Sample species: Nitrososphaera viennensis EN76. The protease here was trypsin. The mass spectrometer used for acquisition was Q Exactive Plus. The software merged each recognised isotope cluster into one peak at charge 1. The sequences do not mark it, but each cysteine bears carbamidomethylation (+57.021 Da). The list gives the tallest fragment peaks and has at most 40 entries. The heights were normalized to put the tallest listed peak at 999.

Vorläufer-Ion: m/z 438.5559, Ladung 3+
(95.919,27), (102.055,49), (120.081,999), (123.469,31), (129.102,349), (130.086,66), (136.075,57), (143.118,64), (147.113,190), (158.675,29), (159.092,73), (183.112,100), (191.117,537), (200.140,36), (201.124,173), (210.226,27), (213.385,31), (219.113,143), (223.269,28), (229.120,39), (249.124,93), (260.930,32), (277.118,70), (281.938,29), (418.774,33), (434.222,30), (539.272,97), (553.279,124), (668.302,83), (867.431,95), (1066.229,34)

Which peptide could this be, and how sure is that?
AFEVAKDYGWK, probability 99%

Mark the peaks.
120.081: imm(F)
191.117: a_2
129.102: y_1-H2O
147.113: y_1
201.124: internal-EV-CO
219.113: b_2
553.279: y_4
539.272: y_9-H2O(2+)
867.431: y_7
249.124: internal-FE-CO
668.302: y_5
159.092: imm(W)
277.118: internal-FE
130.086: y_1-NH3
136.075: imm(Y)
102.055: imm(E)
229.120: internal-EV
200.140: internal-AK
434.222: y_7(2+)